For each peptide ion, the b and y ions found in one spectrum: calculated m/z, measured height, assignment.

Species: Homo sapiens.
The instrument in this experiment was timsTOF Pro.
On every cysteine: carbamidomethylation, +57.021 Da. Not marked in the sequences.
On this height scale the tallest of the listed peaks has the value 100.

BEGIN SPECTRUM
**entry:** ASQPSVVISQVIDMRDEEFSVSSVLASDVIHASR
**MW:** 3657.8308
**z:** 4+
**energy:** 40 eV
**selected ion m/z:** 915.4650
Peak mass/charge rel_int Ion
1 997.531 100 b10
2 837.944 87 y16++
3 1068.580 57 y10
4 583.331 48 y5
5 884.458 47 y8
6 955.496 39 y9
7 797.426 38 y7
8 782.441 38 b8
9 584.328 7 y11++
END SPECTRUM

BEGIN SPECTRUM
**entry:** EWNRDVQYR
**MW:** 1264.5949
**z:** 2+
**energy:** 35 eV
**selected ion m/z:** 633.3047
Peak mass/charge rel_int Ion
1 680.336 100 y5
2 800.369 99 b6
3 701.300 75 b5
4 466.241 64 y3
5 565.309 60 y4
6 928.427 52 b7
END SPECTRUM

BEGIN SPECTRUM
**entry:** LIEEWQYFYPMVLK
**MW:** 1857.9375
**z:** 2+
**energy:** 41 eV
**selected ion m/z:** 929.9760
Peak mass/charge rel_int Ion
1 1188.612 100 y9
2 587.359 93 y5
3 356.218 88 b3
4 490.306 81 y4
5 671.340 81 b5
6 1374.692 68 y10
7 897.490 61 y7
8 750.422 60 y6
9 1272.594 56 b9
10 1060.554 55 y8
11 962.462 32 b7
12 799.398 18 b6
END SPECTRUM

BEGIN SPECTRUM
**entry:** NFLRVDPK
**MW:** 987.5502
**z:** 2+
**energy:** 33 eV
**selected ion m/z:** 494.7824
Peak mass/charge rel_int Ion
1 244.166 100 y2
2 262.119 55 b2
3 727.446 38 y6
4 375.203 37 b3
5 531.304 36 b4
6 745.399 35 b6
7 630.372 23 b5
END SPECTRUM

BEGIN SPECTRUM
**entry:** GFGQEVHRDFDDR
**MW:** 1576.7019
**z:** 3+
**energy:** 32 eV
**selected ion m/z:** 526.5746
Peak mass/charge rel_int Ion
1 594.773 100 y9++
2 334.138 88 y5++
3 667.268 81 y5
4 687.313 77 y11++
5 658.803 77 y10++
6 480.718 64 y7++
7 290.146 59 y2
8 530.252 48 y8++
9 552.241 37 y4
END SPECTRUM

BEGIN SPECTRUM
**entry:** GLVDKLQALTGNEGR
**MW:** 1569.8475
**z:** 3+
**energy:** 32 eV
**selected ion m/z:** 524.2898
Peak mass/charge rel_int Ion
1 532.247 100 y5
2 593.831 41 y11++
3 938.567 37 b9
4 361.183 36 y3
5 633.295 31 y6
6 385.208 27 b4
7 1058.559 24 y10
8 754.446 22 b7
9 746.379 21 y7
10 945.475 11 y9
END SPECTRUM

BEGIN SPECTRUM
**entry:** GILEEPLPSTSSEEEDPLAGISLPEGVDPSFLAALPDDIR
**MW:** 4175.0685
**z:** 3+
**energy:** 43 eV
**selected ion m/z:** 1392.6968
Peak mass/charge rel_int Ion
1 615.310 100 y5
2 657.856 85 y12++
3 793.415 83 y15++
4 870.468 82 y8
5 936.504 78 b9
6 906.462 75 y17++
7 728.394 65 y6
8 799.431 54 y7
9 1429.732 36 y13
END SPECTRUM